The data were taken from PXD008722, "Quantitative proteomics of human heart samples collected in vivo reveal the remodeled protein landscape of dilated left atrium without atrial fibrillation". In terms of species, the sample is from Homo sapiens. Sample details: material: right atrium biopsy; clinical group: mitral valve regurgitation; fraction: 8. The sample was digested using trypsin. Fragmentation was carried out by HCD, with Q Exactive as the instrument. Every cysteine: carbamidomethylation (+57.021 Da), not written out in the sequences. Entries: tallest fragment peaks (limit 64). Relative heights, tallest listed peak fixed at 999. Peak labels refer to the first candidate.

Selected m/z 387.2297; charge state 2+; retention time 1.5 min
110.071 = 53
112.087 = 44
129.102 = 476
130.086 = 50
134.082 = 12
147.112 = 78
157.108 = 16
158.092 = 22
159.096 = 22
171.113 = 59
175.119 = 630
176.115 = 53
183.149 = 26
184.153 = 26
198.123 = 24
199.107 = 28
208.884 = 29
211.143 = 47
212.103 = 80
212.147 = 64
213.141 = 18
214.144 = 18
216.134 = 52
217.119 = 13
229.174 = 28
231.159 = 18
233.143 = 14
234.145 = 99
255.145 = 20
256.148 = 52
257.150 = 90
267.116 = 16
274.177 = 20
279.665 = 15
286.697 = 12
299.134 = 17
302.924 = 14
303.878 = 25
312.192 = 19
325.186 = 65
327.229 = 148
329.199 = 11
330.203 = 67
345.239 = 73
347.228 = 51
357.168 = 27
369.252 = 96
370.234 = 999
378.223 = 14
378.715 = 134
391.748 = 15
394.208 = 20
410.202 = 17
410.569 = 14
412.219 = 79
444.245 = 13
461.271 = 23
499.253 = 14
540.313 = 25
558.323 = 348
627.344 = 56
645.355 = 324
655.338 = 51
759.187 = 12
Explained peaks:
y1-H2O	129.102
y1-NH3	130.086
y1	147.112
b2-H2O	198.123
b2-NH3	199.107
b2	216.134
y2-NH3	217.119
y2	234.145
y5++	279.665
int SPN	299.134
int PNL	325.186
y3-NH3	330.203
y3	347.228
precursor-H2O++	378.223
precursor-NH3++	378.715
b4-NH3	410.202
int SPNL	412.219
y4-NH3	444.245
y4	461.271
b5	540.313
y5	558.323
b6	627.344
y6	645.355
Rank 1: KSPNLSK
How sure: high
Elemental formula: C33H60N10O11
Bonds covered: 6 of 6
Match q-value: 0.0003
Stretches of unproven order: none